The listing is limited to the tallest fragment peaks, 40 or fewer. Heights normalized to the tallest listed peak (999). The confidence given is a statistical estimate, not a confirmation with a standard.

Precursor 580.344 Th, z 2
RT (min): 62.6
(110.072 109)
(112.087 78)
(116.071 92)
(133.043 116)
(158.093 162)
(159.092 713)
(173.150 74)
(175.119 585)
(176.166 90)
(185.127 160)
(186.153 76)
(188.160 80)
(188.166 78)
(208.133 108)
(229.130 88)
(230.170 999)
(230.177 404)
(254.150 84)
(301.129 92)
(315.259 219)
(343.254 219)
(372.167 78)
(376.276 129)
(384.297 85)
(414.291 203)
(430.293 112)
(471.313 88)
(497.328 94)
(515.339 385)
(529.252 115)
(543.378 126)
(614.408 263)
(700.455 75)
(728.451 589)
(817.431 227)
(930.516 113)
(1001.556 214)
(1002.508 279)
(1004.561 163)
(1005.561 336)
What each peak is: 175.119 = y1 +R, 817.431 = y7, 343.254 = b1 +(+229.16)-L, 414.291 = b2 +A, 515.339 = b3 +T, 614.408 = b4 +V, 728.451 = b5 +N, 158.093 = y1-NH3, 229.130 = y2-NH3, 529.252 = y4-NH3, 497.328 = b3-H2O, 315.259 = a1, 700.455 = a5, 301.129 = int. NW, 372.167 = int. NWA, 112.087 = imm(R-NH3), 159.092 = imm(W), 230.170 = whole tag
Best candidate: (+229.16)-LATVNWAR
Confidence: 99%
Modifications: a TMT 6/10/11-plex tag on the N-terminus
Molecular formula: C50[13C]4H87N14[15N]O13
Monoisotopic mass: 1158.6712 Da
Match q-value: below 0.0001
From protein: Zinc finger protein-like 1 (ZFPL1, O95159)
Location: 122-129
Organism: Homo sapiens
Measured neutral mass: 1158.673 Da

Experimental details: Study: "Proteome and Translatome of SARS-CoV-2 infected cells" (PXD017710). Sample origin: Homo sapiens. Sample details: run type: fraction series; material: cells; fraction: 7. Digestion enzyme: trypsin. Measured on Q Exactive HF (HCD).